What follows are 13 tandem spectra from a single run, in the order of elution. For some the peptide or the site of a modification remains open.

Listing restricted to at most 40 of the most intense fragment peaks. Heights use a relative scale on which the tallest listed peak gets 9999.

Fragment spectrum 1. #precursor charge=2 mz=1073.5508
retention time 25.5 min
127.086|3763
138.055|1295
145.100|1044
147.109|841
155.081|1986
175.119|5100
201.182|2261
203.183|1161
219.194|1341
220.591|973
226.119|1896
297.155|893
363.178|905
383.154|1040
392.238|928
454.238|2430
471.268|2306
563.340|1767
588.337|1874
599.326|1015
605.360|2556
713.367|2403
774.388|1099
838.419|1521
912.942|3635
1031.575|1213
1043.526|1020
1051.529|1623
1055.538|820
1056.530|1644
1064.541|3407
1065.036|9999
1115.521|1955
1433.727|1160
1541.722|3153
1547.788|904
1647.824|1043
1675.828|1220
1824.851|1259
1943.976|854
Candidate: [iTRAQ8plex]-SGRPVTEWSENQPQAR - probable
Fragment assignments:
127.086|3763 "?"
138.055|1295 "?"
145.100|1044 "?"
147.109|841 "?"
155.081|1986 "?"
175.119|5100 "y1"
201.182|2261 "?"
203.183|1161 "?"
219.194|1341 "?"
220.591|973 "?"
226.119|1896 "int QP"
297.155|893 "int PQA"
363.178|905 "?"
383.154|1040 "?"
392.238|928 "?"
454.238|2430 "y4-NH3"
471.268|2306 "y4"
563.340|1767 "?"
588.337|1874 "b3-NH3"
599.326|1015 "y5"
605.360|2556 "b3"
713.367|2403 "y6"
774.388|1099 "b11^2"
838.419|1521 "b12^2"
912.942|3635 "?"
1031.575|1213 "b7"
1043.526|1020 "?"
1051.529|1623 "?"
1055.538|820 "?"
1056.530|1644 "?"
1064.541|3407 "precursor-H2O^2"
1065.036|9999 "precursor-NH3^2"
1115.521|1955 "y9"
1433.727|1160 "b10"
1541.722|3153 "y13"
1547.788|904 "?"
1647.824|1043 "a12"
1675.828|1220 "b12"
1824.851|1259 "?"
1943.976|854 "?"

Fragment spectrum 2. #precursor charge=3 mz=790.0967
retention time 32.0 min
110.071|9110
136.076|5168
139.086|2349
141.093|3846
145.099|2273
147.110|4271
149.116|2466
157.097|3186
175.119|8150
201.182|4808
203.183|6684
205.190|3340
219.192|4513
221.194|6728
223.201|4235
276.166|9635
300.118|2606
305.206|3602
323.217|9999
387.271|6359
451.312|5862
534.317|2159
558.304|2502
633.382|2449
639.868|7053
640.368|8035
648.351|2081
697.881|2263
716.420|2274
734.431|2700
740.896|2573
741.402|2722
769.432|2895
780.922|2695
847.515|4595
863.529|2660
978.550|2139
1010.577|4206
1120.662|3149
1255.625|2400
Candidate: [iTRAQ8plex]-TAGISLC[Carbamidomethyl]GTIYLYMGATLR picked at isotope +3 - favoured
Fragment assignments:
110.071|9110 "?"
136.076|5168 "Y immonium"
139.086|2349 "?"
141.093|3846 "?"
145.099|2273 "?"
147.110|4271 "?"
149.116|2466 "?"
157.097|3186 "?"
175.119|8150 "y1"
201.182|4808 "?"
203.183|6684 "?"
205.190|3340 "?"
219.192|4513 "?"
221.194|6728 "?"
223.201|4235 "?"
276.166|9635 "?"
300.118|2606 "?"
305.206|3602 "?"
323.217|9999 "?"
387.271|6359 "?"
451.312|5862 "?"
534.317|2159 "b3"
558.304|2502 "?"
633.382|2449 "?"
639.868|7053 "?"
640.368|8035 "?"
648.351|2081 "y6"
697.881|2263 "?"
716.420|2274 "b5-H2O"
734.431|2700 "b5"
740.896|2573 "?"
741.402|2722 "?"
769.432|2895 "?"
780.922|2695 "?"
847.515|4595 "b6"
863.529|2660 "?"
978.550|2139 "?"
1010.577|4206 "?"
1120.662|3149 "?"
1255.625|2400 "?"

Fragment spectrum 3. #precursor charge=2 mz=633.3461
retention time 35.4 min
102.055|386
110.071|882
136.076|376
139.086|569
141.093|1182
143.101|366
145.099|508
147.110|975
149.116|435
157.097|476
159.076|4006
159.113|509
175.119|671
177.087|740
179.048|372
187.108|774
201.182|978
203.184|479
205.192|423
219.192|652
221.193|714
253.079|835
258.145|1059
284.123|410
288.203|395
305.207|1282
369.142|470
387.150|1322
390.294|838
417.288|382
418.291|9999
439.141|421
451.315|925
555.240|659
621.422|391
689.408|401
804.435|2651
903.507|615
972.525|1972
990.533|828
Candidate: [iTRAQ8plex]-LPSSDVSVGT - secure
Fragment assignments:
102.055|386 "y1-H2O"
110.071|882 "?"
136.076|376 "?"
139.086|569 "?"
141.093|1182 "?"
143.101|366 "?"
145.099|508 "?"
147.110|975 "?"
149.116|435 "?"
157.097|476 "int VG"
159.076|4006 "y2-H2O"
159.113|509 "int VS-CO"
175.119|671 "?"
177.087|740 "y2"
179.048|372 "?"
187.108|774 "int VS"
201.182|978 "?"
203.184|479 "?"
205.192|423 "?"
219.192|652 "?"
221.193|714 "?"
253.079|835 "?"
258.145|1059 "y3-H2O"
284.123|410 "?"
288.203|395 "?"
305.207|1282 "?"
369.142|470 "?"
387.150|1322 "int PSSD"
390.294|838 "a1"
417.288|382 "?"
418.291|9999 "b1"
439.141|421 "?"
451.315|925 "?"
555.240|659 "?"
621.422|391 "?"
689.408|401 "b4"
804.435|2651 "b5"
903.507|615 "b6"
972.525|1972 "b7-H2O"
990.533|828 "b7"

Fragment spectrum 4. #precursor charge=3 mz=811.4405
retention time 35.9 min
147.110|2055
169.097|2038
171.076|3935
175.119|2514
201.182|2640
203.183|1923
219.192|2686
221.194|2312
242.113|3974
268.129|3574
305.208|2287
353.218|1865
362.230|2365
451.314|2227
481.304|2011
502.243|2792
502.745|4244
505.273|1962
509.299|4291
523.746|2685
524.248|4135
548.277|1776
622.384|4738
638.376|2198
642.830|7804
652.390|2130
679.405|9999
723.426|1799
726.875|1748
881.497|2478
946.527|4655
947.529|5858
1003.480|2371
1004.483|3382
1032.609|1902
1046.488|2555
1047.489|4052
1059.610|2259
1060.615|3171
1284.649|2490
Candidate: [iTRAQ8plex]-RETAMLYDPAVSAASNK[iTRAQ8plex] - probable
Fragment assignments:
147.110|2055 "?"
169.097|2038 "?"
171.076|3935 "?"
175.119|2514 "?"
201.182|2640 "?"
203.183|1923 "?"
219.192|2686 "?"
221.194|2312 "?"
242.113|3974 "?"
268.129|3574 "?"
305.208|2287 "?"
353.218|1865 "?"
362.230|2365 "?"
451.314|2227 "y1"
481.304|2011 "?"
502.243|2792 "?"
502.745|4244 "?"
505.273|1962 "?"
509.299|4291 "?"
523.746|2685 "?"
524.248|4135 "?"
548.277|1776 "?"
622.384|4738 "?"
638.376|2198 "?"
642.830|7804 "b8^2"
652.390|2130 "y3"
679.405|9999 "?"
723.426|1799 "y4"
726.875|1748 "b10^2"
881.497|2478 "y6"
946.527|4655 "?"
947.529|5858 "?"
1003.480|2371 "?"
1004.483|3382 "?"
1032.609|1902 "?"
1046.488|2555 "?"
1047.489|4052 "?"
1059.610|2259 "?"
1060.615|3171 "?"
1284.649|2490 "b8"

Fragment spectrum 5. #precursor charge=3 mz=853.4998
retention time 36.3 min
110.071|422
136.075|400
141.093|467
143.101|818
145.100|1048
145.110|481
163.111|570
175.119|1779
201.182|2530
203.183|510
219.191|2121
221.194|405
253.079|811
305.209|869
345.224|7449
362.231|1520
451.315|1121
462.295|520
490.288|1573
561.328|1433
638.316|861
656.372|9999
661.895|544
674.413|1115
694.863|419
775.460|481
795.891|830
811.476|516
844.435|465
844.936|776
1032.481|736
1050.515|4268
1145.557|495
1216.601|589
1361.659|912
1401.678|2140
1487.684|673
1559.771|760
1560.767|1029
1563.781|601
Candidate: [iTRAQ8plex]-K[iTRAQ8plex]AIETQLAESQEAVK[iTRAQ8plex] picked at isotope +1 - uncertain / [iTRAQ8plex]-PRYPHTRVAPLSPTRPRPR - outside chance / [iTRAQ8plex]-K[iTRAQ8plex]AIETQ[Deamidated]LAESQEAVK[iTRAQ8plex] - outside chance / [iTRAQ8plex]-K[iTRAQ8plex]AIETQLAESQ[Deamidated]EAVK[iTRAQ8plex] - outside chance
Fragment assignments (best match):
110.071|422 "?"
136.075|400 "?"
141.093|467 "?"
143.101|818 "?"
145.100|1048 "?"
145.110|481 "?"
163.111|570 "?"
175.119|1779 "?"
201.182|2530 "?"
203.183|510 "?"
219.191|2121 "?"
221.194|405 "?"
253.079|811 "?"
305.209|869 "?"
345.224|7449 "?"
362.231|1520 "?"
451.315|1121 "y1"
462.295|520 "?"
490.288|1573 "?"
561.328|1433 "?"
638.316|861 "?"
656.372|9999 "?"
661.895|544 "?"
674.413|1115 "?"
694.863|419 "?"
775.460|481 "?"
795.891|830 "?"
811.476|516 "?"
844.435|465 "?"
844.936|776 "?"
1032.481|736 "?"
1050.515|4268 "?"
1145.557|495 "?"
1216.601|589 "?"
1361.659|912 "?"
1401.678|2140 "?"
1487.684|673 "?"
1559.771|760 "?"
1560.767|1029 "?"
1563.781|601 "?"

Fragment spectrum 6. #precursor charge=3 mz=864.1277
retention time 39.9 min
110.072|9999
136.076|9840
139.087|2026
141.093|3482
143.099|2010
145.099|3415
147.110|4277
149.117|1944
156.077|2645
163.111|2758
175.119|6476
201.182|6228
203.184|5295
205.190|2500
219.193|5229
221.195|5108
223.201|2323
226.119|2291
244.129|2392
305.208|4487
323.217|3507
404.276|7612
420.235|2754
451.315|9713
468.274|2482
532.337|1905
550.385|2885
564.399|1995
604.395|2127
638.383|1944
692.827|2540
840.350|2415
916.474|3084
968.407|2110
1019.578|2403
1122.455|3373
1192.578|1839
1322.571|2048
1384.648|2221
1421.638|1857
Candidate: [iTRAQ8plex]-VQVASTEITNNDSDNFVK[iTRAQ8plex] picked at isotope +1 - uncertain
Fragment assignments:
110.072|9999 "?"
136.076|9840 "?"
139.087|2026 "?"
141.093|3482 "?"
143.099|2010 "?"
145.099|3415 "?"
147.110|4277 "?"
149.117|1944 "?"
156.077|2645 "?"
163.111|2758 "?"
175.119|6476 "?"
201.182|6228 "?"
203.184|5295 "?"
205.190|2500 "?"
219.193|5229 "?"
221.195|5108 "?"
223.201|2323 "?"
226.119|2291 "?"
244.129|2392 "?"
305.208|4487 "?"
323.217|3507 "?"
404.276|7612 "b1"
420.235|2754 "?"
451.315|9713 "y1"
468.274|2482 "?"
532.337|1905 "b2"
550.385|2885 "y2"
564.399|1995 "?"
604.395|2127 "?"
638.383|1944 "?"
692.827|2540 "?"
840.350|2415 "?"
916.474|3084 "?"
968.407|2110 "?"
1019.578|2403 "b7"
1122.455|3373 "?"
1192.578|1839 "?"
1322.571|2048 "?"
1384.648|2221 "?"
1421.638|1857 "?"

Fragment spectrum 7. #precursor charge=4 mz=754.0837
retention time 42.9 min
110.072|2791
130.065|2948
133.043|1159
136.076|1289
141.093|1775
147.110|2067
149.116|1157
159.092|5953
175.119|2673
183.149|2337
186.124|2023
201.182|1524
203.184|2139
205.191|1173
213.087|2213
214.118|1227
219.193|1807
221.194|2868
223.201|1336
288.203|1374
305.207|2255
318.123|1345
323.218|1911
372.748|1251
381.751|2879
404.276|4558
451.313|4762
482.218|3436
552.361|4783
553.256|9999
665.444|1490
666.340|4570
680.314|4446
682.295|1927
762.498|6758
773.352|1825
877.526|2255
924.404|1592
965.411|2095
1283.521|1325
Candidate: [iTRAQ8plex]-NVAHGTDMNDWWDN[Deamidated]GSNQIAFC[Carbamidomethyl]R - uncertain / [iTRAQ8plex]-NVAHGTDMNDWWDNGSNQ[Deamidated]IAFC[Carbamidomethyl]R - outside chance / [iTRAQ8plex]-NVAHGTDMNDWWDNGSN[Deamidated]QIAFC[Carbamidomethyl]R - outside chance / [iTRAQ8plex]-NVAHGTDMNDWWDNGSNQIAFC[Carbamidomethyl]R picked at isotope +1 - outside chance
Fragment assignments (best match):
110.072|2791 "H immonium"
130.065|2948 "?"
133.043|1159 "C(cam) immonium"
136.076|1289 "?"
141.093|1775 "?"
147.110|2067 "?"
149.116|1157 "?"
159.092|5953 "W immonium"
175.119|2673 "y1"
183.149|2337 "?"
186.124|2023 "?"
201.182|1524 "?"
203.184|2139 "?"
205.191|1173 "?"
213.087|2213 "?"
214.118|1227 "?"
219.193|1807 "?"
221.194|2868 "?"
223.201|1336 "?"
288.203|1374 "?"
305.207|2255 "?"
318.123|1345 "y2-NH3"
323.218|1911 "?"
372.748|1251 "?"
381.751|2879 "?"
404.276|4558 "?"
451.313|4762 "?"
482.218|3436 "y3"
552.361|4783 "?"
553.256|9999 "y4"
665.444|1490 "?"
666.340|4570 "y5"
680.314|4446 "b10^2"
682.295|1927 "?"
762.498|6758 "?"
773.352|1825 "b11^2"
877.526|2255 "?"
924.404|1592 "?"
965.411|2095 "?"
1283.521|1325 "?"

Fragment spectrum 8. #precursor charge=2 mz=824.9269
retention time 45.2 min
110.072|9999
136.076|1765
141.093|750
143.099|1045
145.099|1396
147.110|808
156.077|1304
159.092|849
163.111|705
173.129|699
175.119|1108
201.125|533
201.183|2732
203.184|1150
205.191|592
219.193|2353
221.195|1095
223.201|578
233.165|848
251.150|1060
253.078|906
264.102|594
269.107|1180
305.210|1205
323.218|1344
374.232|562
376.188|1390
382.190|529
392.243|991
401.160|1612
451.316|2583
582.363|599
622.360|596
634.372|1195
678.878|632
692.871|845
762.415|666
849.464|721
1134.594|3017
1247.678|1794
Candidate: [iTRAQ8plex]-SLEQSLGDLHMN picked at isotope +1 - secure
Fragment assignments:
110.072|9999 "H immonium"
136.076|1765 "?"
141.093|750 "?"
143.099|1045 "?"
145.099|1396 "?"
147.110|808 "?"
156.077|1304 "?"
159.092|849 "?"
163.111|705 "?"
173.129|699 "?"
175.119|1108 "?"
201.125|533 "?"
201.183|2732 "?"
203.184|1150 "?"
205.191|592 "?"
219.193|2353 "?"
221.195|1095 "?"
223.201|578 "?"
233.165|848 "?"
251.150|1060 "?"
253.078|906 "?"
264.102|594 "y2"
269.107|1180 "?"
305.210|1205 "?"
323.218|1344 "?"
374.232|562 "?"
376.188|1390 "?"
382.190|529 "int LHM"
392.243|991 "b1"
401.160|1612 "y3"
451.316|2583 "?"
582.363|599 "?"
622.360|596 "?"
634.372|1195 "b3"
678.878|632 "?"
692.871|845 "b10^2"
762.415|666 "?"
849.464|721 "b5"
1134.594|3017 "b8"
1247.678|1794 "b9"

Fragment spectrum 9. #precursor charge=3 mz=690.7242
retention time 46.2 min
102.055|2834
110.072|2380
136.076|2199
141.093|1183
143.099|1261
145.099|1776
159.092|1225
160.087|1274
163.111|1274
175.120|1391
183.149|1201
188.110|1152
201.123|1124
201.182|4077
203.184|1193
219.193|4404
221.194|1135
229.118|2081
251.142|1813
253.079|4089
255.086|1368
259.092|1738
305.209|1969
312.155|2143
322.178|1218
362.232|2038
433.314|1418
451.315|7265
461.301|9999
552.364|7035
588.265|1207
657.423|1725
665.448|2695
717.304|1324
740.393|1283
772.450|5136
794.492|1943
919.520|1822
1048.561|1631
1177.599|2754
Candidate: [iTRAQ8plex]-GVPVDFEEVEITK[iTRAQ8plex] - secure
Fragment assignments:
102.055|2834 "E immonium"
110.072|2380 "?"
136.076|2199 "?"
141.093|1183 "?"
143.099|1261 "?"
145.099|1776 "?"
159.092|1225 "?"
160.087|1274 "?"
163.111|1274 "?"
175.120|1391 "?"
183.149|1201 "?"
188.110|1152 "?"
201.123|1124 "int EV-CO"
201.182|4077 "?"
203.184|1193 "?"
219.193|4404 "?"
221.194|1135 "?"
229.118|2081 "int EV"
251.142|1813 "?"
253.079|4089 "?"
255.086|1368 "?"
259.092|1738 "int EE"
305.209|1969 "?"
312.155|2143 "int PVD"
322.178|1218 "?"
362.232|2038 "b1"
433.314|1418 "?"
451.315|7265 "y1"
461.301|9999 "b2"
552.364|7035 "y2"
588.265|1207 "int PVDFE"
657.423|1725 "b4"
665.448|2695 "y3"
717.304|1324 "int PVDFEE"
740.393|1283 "?"
772.450|5136 "b5"
794.492|1943 "y4"
919.520|1822 "b6"
1048.561|1631 "b7"
1177.599|2754 "b8"

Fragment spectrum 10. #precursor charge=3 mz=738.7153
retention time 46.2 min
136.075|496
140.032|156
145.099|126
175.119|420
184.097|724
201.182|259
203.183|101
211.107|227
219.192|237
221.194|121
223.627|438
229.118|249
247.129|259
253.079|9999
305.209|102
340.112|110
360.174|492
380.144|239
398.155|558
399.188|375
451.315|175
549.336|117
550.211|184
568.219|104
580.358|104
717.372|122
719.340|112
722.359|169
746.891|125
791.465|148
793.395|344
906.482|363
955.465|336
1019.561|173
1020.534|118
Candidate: [iTRAQ8plex]-SNTDAIIYVVDSADRDR - probable
Fragment assignments:
136.075|496 "Y immonium"
140.032|156 "?"
145.099|126 "?"
175.119|420 "y1"
184.097|724 "?"
201.182|259 "?"
203.183|101 "?"
211.107|227 "?"
219.192|237 "?"
221.194|121 "?"
223.627|438 "y3^2"
229.118|249 "?"
247.129|259 "?"
253.079|9999 "?"
305.209|102 "?"
340.112|110 "?"
360.174|492 "y6^2"
380.144|239 "?"
398.155|558 "?"
399.188|375 "?"
451.315|175 "?"
549.336|117 "?"
550.211|184 "?"
568.219|104 "?"
580.358|104 "?"
717.372|122 "?"
719.340|112 "y6"
722.359|169 "b4"
746.891|125 "y13^2"
791.465|148 "?"
793.395|344 "b5"
906.482|363 "b6"
955.465|336 "?"
1019.561|173 "b7"
1020.534|118 "?"

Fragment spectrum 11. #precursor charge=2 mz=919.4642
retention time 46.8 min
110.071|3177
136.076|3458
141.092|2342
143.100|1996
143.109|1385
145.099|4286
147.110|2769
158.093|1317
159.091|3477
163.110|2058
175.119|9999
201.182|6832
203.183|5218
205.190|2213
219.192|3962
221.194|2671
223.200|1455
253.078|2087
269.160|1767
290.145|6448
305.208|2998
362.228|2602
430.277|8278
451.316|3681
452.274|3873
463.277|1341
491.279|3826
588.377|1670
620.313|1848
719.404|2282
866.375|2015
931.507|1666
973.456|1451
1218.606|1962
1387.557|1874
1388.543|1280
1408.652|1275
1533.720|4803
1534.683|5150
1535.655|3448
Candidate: [iTRAQ8plex]-GEEGTESWLDIAAR - probable
Fragment assignments:
110.071|3177 "?"
136.076|3458 "?"
141.092|2342 "?"
143.100|1996 "?"
143.109|1385 "?"
145.099|4286 "?"
147.110|2769 "?"
158.093|1317 "y1-NH3"
159.091|3477 "W immonium"
163.110|2058 "?"
175.119|9999 "y1"
201.182|6832 "?"
203.183|5218 "?"
205.190|2213 "?"
219.192|3962 "?"
221.194|2671 "?"
223.200|1455 "?"
253.078|2087 "?"
269.160|1767 "?"
290.145|6448 "?"
305.208|2998 "?"
362.228|2602 "b1"
430.277|8278 "y4"
451.316|3681 "?"
452.274|3873 "?"
463.277|1341 "a2"
491.279|3826 "b2"
588.377|1670 "?"
620.313|1848 "b3"
719.404|2282 "?"
866.375|2015 "?"
931.507|1666 "y8"
973.456|1451 "?"
1218.606|1962 "y11"
1387.557|1874 "?"
1388.543|1280 "?"
1408.652|1275 "b10"
1533.720|4803 "?"
1534.683|5150 "?"
1535.655|3448 "?"

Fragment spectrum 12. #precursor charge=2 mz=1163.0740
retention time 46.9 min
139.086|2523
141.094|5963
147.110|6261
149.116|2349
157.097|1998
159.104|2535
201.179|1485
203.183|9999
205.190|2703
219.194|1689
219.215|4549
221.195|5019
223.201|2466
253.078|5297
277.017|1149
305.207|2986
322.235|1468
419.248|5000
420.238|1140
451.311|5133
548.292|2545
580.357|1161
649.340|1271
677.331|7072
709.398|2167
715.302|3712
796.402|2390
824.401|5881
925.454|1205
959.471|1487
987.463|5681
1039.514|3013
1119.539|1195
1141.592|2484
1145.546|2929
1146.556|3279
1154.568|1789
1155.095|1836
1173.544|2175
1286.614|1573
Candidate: [iTRAQ8plex]-NEEFYWLGGTDEEK[iTRAQ8plex] - secure
Fragment assignments:
139.086|2523 "?"
141.094|5963 "?"
147.110|6261 "?"
149.116|2349 "?"
157.097|1998 "?"
159.104|2535 "?"
201.179|1485 "?"
203.183|9999 "?"
205.190|2703 "?"
219.194|1689 "?"
219.215|4549 "?"
221.195|5019 "?"
223.201|2466 "?"
253.078|5297 "?"
277.017|1149 "?"
305.207|2986 "?"
322.235|1468 "?"
419.248|5000 "b1"
420.238|1140 "?"
451.311|5133 "y1"
548.292|2545 "b2"
580.357|1161 "y2"
649.340|1271 "a3"
677.331|7072 "b3"
709.398|2167 "y3"
715.302|3712 "?"
796.402|2390 "a4"
824.401|5881 "b4"
925.454|1205 "y5"
959.471|1487 "a5"
987.463|5681 "b5"
1039.514|3013 "y7"
1119.539|1195 "?"
1141.592|2484 "?"
1145.546|2929 "a6"
1146.556|3279 "a6+i"
1154.568|1789 "precursor-NH3^2"
1155.095|1836 "?"
1173.544|2175 "b6"
1286.614|1573 "b7"

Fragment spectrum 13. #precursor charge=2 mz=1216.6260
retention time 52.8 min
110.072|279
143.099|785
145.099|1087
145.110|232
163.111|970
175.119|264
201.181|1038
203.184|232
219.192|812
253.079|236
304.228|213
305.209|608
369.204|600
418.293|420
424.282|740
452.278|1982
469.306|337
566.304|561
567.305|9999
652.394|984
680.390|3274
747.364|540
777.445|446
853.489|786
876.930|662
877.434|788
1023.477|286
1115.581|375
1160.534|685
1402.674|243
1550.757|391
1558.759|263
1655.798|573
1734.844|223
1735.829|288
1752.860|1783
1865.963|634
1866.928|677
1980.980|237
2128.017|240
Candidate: [iTRAQ8plex]-FDLPPGVLEHFETATRDPS - secure
Fragment assignments:
110.072|279 "H immonium"
143.099|785 "?"
145.099|1087 "?"
145.110|232 "?"
163.111|970 "?"
175.119|264 "?"
201.181|1038 "?"
203.184|232 "?"
219.192|812 "?"
253.079|236 "?"
304.228|213 "?"
305.209|608 "?"
369.204|600 "?"
418.293|420 "?"
424.282|740 "a1"
452.278|1982 "b1"
469.306|337 "?"
566.304|561 "?"
567.305|9999 "b2"
652.394|984 "a3"
680.390|3274 "b3"
747.364|540 "y7"
777.445|446 "b4"
853.489|786 "?"
876.930|662 "y16^2"
877.434|788 "y16^2+i"
1023.477|286 "y9"
1115.581|375 "b17^2"
1160.534|685 "y10"
1402.674|243 "y12"
1550.757|391 "?"
1558.759|263 "y14"
1655.798|573 "y15"
1734.844|223 "y16-H2O"
1735.829|288 "y16-NH3"
1752.860|1783 "y16"
1865.963|634 "y17"
1866.928|677 "?"
1980.980|237 "y18"
2128.017|240 "?"

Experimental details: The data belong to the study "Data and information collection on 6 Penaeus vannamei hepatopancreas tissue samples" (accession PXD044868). The sample was obtained from Penaeus vannamei. Sample details: material: hepatopancreas; treatment: white spot syndrome virus infection; time: 12 h post infection. The protease here was trypsin. Instrument used: Q Exactive HF.